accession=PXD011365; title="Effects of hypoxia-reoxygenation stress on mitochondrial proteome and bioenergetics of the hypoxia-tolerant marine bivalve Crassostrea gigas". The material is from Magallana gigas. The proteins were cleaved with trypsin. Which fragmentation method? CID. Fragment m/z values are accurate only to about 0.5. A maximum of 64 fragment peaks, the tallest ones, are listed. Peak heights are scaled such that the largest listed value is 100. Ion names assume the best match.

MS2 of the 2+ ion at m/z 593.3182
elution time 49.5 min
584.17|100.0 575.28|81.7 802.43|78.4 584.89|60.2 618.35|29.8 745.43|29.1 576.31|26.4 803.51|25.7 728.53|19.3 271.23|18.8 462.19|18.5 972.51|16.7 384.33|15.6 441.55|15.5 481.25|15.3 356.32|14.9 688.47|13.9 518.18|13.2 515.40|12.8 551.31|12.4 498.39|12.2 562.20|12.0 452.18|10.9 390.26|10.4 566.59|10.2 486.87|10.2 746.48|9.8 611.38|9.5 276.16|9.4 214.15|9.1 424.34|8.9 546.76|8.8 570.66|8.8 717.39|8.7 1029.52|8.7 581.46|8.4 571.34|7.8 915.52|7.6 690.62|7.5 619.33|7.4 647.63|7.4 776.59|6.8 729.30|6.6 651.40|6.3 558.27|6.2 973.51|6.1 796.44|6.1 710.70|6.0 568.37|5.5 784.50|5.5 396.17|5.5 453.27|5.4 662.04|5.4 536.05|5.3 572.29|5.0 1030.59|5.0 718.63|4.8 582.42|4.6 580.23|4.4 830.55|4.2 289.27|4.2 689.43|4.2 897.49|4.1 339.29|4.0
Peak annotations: 289.27 (y2); 390.26 (y3); 518.18 (y4); 575.28 (y5); 688.47 (y6); 745.43 (y7); 802.43 (y8); 915.52 (y9); 972.51 (y10); 486.87 (y10^2+); 1029.52 (y11); 515.40 (y11^2+); 214.15 (b2); 271.23 (b3); 384.33 (b4); 498.39 (b6); 611.38 (b7); 796.44 (b9); 558.27 (y5-17); 784.50 (y8-18); 356.32 (a4); 584.17 (precursor-18^2+); 576.31 (y5 iso1); 689.43 (y6 iso1); 746.48 (y7 iso1); 803.51 (y8 iso1); 973.51 (y10 iso1); 1030.59 (y11 iso1)
Rank 1: (cam)-VGGLGGLGQTNR [90%]
Monoisotopic mass: 1184.6262 Da
Mass error: -3.7 ppm
Bond coverage: 10 of 11
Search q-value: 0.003
Measured neutral mass: 1184.622 Da
Residues the ladder does not order: N11-R12